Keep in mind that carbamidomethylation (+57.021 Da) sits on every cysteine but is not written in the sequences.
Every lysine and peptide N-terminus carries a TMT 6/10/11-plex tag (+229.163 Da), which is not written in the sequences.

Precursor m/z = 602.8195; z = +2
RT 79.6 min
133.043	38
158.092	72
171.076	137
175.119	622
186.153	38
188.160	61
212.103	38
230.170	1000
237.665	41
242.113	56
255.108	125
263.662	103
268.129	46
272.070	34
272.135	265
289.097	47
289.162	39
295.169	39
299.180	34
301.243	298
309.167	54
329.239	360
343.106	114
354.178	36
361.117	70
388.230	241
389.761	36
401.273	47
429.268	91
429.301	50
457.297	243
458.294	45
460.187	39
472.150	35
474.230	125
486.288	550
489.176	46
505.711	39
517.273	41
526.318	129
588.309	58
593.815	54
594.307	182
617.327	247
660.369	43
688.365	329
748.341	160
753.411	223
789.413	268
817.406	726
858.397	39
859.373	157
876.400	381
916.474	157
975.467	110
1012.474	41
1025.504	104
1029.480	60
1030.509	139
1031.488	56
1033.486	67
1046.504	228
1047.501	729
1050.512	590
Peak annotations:
175.119 → y1 +R
289.162 → y2 +N
388.230 → y3 +V
517.273 → y4 +E
588.309 → y5 +A
748.341 → y6 +C
876.400 → y7 +Q
329.239 → b1 +V
457.297 → b2 +Q
617.327 → b3 +C
688.365 → b4 +A
817.406 → b5 +E
916.474 → b6 +V
1030.509 → b7 +N
158.092 → y1-NH3
272.135 → y2-NH3
859.373 → y7-NH3
301.243 → a1
429.301 → a2
660.369 → a4
789.413 → a5
593.815 → parent-H2O++
594.307 → parent-NH3++
289.097 → QC internal
343.106 → CAE-H2O internal
361.117 → CAE internal
460.187 → CAEV internal
489.176 → QCAE internal
133.043 → C(cam) immonium
230.170 → whole tag
Assignment: VQCAEVNR 99%
Molecular formula: C46[13C]4H86N15[15N]O16S | Explained intensity: 61% | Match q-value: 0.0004 | Source protein: Golgin subfamily A member 3 (GOLGA3, Q08378) | Position in protein: 43-50 | Neutral mass: 1203.624 Da

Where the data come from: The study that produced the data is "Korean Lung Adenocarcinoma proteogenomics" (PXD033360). Sample origin: Homo sapiens. Proteogenomic study of lung adenocarcinoma in never-smokers lacking EGFR and ALK alterations, integrating genome, transcriptome and TMT-based proteome and phosphoproteome of tumors and adjacent normal tissue. Tumors were classified into proliferation, immune, angiogenesis and metabolism subgroups with distinct outcomes. Each run is one high-pH fraction of a TMT 10-plex set mixing several patients' samples. Proteolysis was carried out with trypsin. Instrument: Q Exactive (fragmentation by HCD).